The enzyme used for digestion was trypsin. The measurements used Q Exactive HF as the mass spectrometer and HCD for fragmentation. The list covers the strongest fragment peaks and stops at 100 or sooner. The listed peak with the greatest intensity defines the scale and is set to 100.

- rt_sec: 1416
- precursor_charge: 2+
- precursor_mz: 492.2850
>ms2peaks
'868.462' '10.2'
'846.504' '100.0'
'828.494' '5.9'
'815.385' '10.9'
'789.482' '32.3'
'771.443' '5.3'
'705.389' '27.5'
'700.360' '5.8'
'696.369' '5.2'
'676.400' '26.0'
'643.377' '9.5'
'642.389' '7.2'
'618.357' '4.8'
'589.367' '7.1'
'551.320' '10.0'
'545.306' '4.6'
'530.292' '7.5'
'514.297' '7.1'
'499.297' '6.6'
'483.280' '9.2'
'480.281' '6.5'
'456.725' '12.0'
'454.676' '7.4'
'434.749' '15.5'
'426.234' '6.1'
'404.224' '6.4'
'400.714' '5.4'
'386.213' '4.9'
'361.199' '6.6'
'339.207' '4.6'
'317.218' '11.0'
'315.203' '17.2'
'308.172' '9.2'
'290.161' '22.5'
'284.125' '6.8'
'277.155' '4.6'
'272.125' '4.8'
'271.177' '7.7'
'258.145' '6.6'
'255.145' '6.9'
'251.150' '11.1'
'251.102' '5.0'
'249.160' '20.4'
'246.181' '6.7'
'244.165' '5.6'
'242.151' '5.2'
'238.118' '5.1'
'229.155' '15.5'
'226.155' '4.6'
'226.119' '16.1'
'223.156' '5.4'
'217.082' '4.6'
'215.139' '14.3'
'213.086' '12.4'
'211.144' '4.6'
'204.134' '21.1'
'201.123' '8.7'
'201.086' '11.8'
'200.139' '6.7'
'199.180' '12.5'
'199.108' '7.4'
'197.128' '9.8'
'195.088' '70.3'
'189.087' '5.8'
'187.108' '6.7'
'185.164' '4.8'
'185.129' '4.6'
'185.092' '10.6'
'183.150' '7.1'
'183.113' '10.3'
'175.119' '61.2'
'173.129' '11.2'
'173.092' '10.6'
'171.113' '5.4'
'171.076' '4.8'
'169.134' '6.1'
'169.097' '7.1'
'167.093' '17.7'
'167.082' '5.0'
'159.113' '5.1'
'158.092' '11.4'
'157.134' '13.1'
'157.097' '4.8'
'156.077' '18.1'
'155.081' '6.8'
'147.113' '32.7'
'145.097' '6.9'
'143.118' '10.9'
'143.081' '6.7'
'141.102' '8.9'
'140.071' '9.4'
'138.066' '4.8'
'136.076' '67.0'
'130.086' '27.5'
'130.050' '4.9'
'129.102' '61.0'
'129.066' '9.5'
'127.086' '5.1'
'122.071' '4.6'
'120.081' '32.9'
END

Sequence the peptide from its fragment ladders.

The precursor at m/z 492.2850 with charge 2+ has a neutral mass of 982.555 Da.

In the y series, reading runs from the C-terminus and begins at water plus a proton (19.018):
y1 175.119: +156.101 = R
y ion 589.367: +414.248 = a gap that this step does not resolve
y ion 676.400: +87.033 = S
y ion 789.482: +113.082 = L/I
y ion 846.504: +57.022 = G
The gap from the last y ion to the whole peptide (MH+) is 137.06, which corresponds to H

Series: b; read from: N-terminus; start: a proton (1.007):
b2 195.088: +194.081 = a gap that could be G + H
b3 308.172: +113.084 = L/I
b ion 696.369: +388.197 = a gap that this step does not resolve
What is left from the last b ion to MH+ less water: 269.18 = a gap that could be L/I + R

b 696.369 plus y 589.367 differs from the neutral mass plus two protons by 301.17 = a gap that this step does not resolve
b 696.369 plus y 175.119 differs from the neutral mass plus two protons by 113.08 = L/I

Putting the steps together: HGLS(301.17 Da)LR. This is not a full sequence. I and L are not distinguished.

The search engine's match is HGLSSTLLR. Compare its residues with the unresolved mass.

301.17 = STL (calculated 301.164)
The peptide's calculated mass is 982.556 Da.

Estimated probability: 99%
What each peak is:
- y8, 846.504
- b2, 195.088
- y1, 175.119
- y7, 789.482
- y6, 676.400
- b3-18, 290.161
- a2, 167.093
- y1-17, 158.092
- precursor-18^2, 483.280
- b3, 308.172
- y2-17, 271.177
- y5, 589.367
- internal GLS, 258.145
- y8-18, 828.494
- b7, 696.369